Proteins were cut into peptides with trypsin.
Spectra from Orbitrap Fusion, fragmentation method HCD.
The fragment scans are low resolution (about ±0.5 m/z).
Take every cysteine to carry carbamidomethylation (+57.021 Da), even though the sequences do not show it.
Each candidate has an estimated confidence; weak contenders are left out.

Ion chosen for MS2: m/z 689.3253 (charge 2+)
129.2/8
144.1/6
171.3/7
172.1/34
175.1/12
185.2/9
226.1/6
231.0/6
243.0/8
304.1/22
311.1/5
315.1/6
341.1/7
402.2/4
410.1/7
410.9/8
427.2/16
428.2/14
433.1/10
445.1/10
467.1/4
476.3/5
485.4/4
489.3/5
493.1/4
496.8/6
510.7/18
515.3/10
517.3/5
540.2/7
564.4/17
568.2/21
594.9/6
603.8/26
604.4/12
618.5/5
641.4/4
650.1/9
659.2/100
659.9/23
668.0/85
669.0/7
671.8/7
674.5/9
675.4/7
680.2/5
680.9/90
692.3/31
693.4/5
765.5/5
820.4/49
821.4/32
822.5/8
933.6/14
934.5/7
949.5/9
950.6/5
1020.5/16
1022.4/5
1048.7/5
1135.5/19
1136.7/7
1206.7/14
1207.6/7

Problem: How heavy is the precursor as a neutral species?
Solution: Result 1376.636 Da; calc: (m/z − 1.00728) × 2.

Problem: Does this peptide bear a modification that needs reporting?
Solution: Yes. To be listed: carbamylation on the N-terminus.

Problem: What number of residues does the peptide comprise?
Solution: Length: 11 residues.

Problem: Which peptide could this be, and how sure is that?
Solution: (+43.01)-QADSIKQMEER 0.85

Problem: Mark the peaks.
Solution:
820.4	y6+
172.1	b1+
821.4	y6+ iso1
692.3	y5+
603.8	y10++
304.1	y2+
568.2	y9++
1135.5	y9+
510.7	y8++
564.4	y4+
1020.5	y8+
427.2	b4-H2O+
1206.7	y10+
933.6	y7+
175.1	y1+
433.1	y3+
445.1	b4+
243.0	b2+
410.9	y6++
934.5	y7+ iso1
1136.7	y9+ iso1
1207.6	y10+ iso1
341.1	b3-NH3+
540.2	b5-H2O+
226.1	b2-NH3+
144.1	a1+
693.4	y5+ iso1

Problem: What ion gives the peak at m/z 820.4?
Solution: The ion at m/z 820.4 is y6+, corresponding to the last 6 residues (KQMEER), charge 1+.

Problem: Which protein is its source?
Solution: Methanol dehydrogenase [cytochrome c] subunit 2 (mxaI, A0A2N9AL61), residues 62 to 72; number of other genes with the same peptide: 1.